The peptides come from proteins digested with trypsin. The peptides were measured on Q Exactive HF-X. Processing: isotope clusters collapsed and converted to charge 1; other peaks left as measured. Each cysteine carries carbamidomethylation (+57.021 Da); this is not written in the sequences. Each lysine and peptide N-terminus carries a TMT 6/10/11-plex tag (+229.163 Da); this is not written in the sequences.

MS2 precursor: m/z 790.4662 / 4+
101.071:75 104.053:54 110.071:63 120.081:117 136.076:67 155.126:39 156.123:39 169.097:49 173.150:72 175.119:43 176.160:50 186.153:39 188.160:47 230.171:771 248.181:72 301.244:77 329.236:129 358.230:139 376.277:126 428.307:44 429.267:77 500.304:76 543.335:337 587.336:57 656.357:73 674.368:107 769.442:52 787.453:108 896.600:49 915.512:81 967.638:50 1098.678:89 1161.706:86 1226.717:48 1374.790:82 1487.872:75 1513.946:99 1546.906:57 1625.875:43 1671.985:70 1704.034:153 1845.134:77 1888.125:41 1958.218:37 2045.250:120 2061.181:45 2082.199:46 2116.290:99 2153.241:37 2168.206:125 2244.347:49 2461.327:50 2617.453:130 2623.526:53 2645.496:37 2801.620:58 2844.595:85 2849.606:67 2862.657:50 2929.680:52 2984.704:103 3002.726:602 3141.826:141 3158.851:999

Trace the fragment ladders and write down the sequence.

The uncharged mass of the precursor at m/z 790.4662 (4+) is 3157.836 Da.

y series, read from the C-terminus, beginning at water plus a proton (19.018):
y1 376.277: +357.259 = K(+229.16)
y3 896.600: +520.323 = a gap that may be K(+229.16) + Y (this step gives no order)
y4 967.638: +71.038 = A
y5 1098.678: +131.040 = M
y7 1374.790: +276.112 = a gap that may be E + F (this step gives no order)
y8 1487.872: +113.082 = L/I
y9 1845.134: +357.262 = K(+229.16)
y10 1958.218: +113.084 = L/I
y11 2045.250: +87.032 = S
y12 2116.290: +71.040 = A
y13 2244.347: +128.057 = Q
y 2801.620: +557.273 = a stretch that the mass alone does not identify
Last y -> MH+ (whole peptide): 357.22 = Q with the terminal +229.16

b series, read from the N-terminus, starting from a proton (1.007):
b1 358.230: +357.223 = Q with the terminal +229.16
b2 429.267: +71.037 = A
b3 500.304: +71.037 = A
b4 587.336: +87.032 = S
b5 674.368: +87.032 = S
b6 787.453: +113.085 = L/I
b7 915.512: +128.059 = Q
b 1671.985: +756.473 = a stretch that the mass alone does not identify
b 2061.181: +389.196 = a stretch that the mass alone does not identify

These steps get as far as QAASSLQQASLKL<276.112>MA<520.323>K, leaving the gaps open. Read L as L or I.

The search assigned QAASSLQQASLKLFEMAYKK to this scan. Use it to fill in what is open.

276.112 Da is FE, whose residues add up to 276.111.
520.323 Da is YK[TMT6plex], whose residues add up to 520.321.
Its calculated mass is 3157.834 Da, and the precursor gives 3157.836.

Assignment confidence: 99%
Fragment ions: y1+ (376.277), y3+ (896.600), y4+ (967.638), y5+ (1098.678), y7+ (1374.790), y8+ (1487.872), y9+ (1845.134), y10+ (1958.218), y11+ (2045.250), y12+ (2116.290), y13+ (2244.347), y19+ (2801.620), b1+ (358.230), b2+ (429.267), b3+ (500.304), b4+ (587.336), b5+ (674.368), b6+ (787.453), b7+ (915.512), b12+ (1671.985), b15+ (2061.181), b5-H2O+ (656.357), b6-H2O+ (769.442), parent+ (3158.851), imm. Q (101.071), imm. M (104.053), imm. F (120.081), imm. Y (136.076), cleaved tag (230.171)